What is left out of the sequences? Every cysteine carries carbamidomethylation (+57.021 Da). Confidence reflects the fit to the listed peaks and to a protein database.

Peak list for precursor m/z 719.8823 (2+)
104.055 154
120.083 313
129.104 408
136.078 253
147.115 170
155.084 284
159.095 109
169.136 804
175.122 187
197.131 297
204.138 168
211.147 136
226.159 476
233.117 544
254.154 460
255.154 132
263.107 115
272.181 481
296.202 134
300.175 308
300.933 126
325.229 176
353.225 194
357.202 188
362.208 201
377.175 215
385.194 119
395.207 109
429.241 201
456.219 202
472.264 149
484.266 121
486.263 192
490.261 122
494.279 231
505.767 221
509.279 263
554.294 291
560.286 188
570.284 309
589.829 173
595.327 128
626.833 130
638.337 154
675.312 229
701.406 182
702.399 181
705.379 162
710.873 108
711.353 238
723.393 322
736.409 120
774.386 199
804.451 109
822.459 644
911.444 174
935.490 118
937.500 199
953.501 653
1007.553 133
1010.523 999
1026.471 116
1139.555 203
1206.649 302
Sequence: TVGHVTQVMGPVVD - confident, 99%
Chemical formula: C62H103N17O20S
Theoretical neutral mass: 1437.7286 Da
Mass error: +14.9 ppm
Backbone bonds with an ion: 9 of 13
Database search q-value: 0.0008
Neutral mass: 1437.750 Da
Peptide ends: one end was not made by the enzyme
Residues whose order the peaks leave open: T1-H4, V13-D14
Annotation:
mz,ion
104.055,immonium M
233.117,y2
254.154,internal-GPV
296.202,internal-PVV
353.225,internal-GPVV
385.194,internal-VMGP
395.207,b4
429.241,y4
486.263,y5
494.279,b5
505.767,b10 2+
554.294,b11 2+
595.327,b6
705.379,b7-H2O
710.873,precursor-H2O 2+
723.393,b7
804.451,b8-H2O
822.459,b8
935.490,b9-H2O
953.501,b9
1010.523,b10
1206.649,b12

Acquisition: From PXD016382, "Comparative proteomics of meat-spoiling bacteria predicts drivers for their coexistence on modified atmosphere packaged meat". Cells lysed in 8 M urea by bead beating, reduced (DTT), alkylated (chloroacetamide), trypsin digested, desalted; nanoLC C18 50 min gradient on Q Exactive HF-X, DDA, HCD, positive mode, label-free quantification. Experimental condition: material: bacterial cells; medium: meat simulation medium; time: exponential growth phase. Protease for the digest: trypsin. Instrument: Q Exactive HF-X; fragmentation: HCD.